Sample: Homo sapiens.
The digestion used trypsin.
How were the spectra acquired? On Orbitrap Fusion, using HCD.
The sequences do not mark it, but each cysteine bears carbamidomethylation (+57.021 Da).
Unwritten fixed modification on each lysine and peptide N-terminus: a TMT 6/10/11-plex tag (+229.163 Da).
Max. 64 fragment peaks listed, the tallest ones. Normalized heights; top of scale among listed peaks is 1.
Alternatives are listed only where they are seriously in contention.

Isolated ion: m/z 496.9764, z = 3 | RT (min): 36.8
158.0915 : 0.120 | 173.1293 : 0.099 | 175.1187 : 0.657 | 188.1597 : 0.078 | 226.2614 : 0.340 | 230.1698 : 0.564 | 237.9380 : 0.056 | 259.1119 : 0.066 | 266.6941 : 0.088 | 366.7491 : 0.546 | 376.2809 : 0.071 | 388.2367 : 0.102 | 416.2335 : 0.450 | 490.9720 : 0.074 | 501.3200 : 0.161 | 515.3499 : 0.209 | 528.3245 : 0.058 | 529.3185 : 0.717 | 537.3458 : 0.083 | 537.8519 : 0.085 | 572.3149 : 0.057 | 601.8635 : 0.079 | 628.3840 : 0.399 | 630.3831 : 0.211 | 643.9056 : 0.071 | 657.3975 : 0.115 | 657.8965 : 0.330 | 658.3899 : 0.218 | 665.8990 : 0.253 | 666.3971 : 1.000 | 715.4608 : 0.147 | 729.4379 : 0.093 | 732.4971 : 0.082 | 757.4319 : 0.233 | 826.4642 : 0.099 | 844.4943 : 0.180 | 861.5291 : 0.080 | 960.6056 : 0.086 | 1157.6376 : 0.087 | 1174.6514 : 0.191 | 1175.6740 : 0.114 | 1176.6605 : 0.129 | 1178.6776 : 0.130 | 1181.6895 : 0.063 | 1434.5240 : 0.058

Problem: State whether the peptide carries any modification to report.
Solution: No, none.

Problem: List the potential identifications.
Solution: GELVESLKR
Posterior probability: 0.99
Could also be: none in contention

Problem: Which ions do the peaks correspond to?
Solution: 158.0915 = y1-17, 175.1187 = y1, 230.1698 = whole tag, 266.6941 = y2^2, 366.7491 = y4^2, 388.2367 = a2, 416.2335 = b2, 490.9720 = precursor-18^3, 501.3200 = a3, 515.3499 = y2-17, 529.3185 = b3, 537.3458 = y7^2, 537.8519 = y7^2 isotope, 601.8635 = y8^2, 628.3840 = b4, 657.8965 = b8^2, 715.4608 = y4-17, 729.4379 = a5, 732.4971 = y4, 757.4319 = b5, 826.4642 = b6-18, 844.4943 = y5-17, 861.5291 = y5, 960.6056 = y6

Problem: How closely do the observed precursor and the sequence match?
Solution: The calculated m/z comes out at 496.9765, for an error of -0.2 ppm.

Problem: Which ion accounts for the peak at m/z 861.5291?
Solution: Peak at m/z 861.5291, assigned y5: the last 5 residues (ESLKR), charge 1+.

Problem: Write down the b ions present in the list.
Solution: b2, b3, b4, b5 and b8.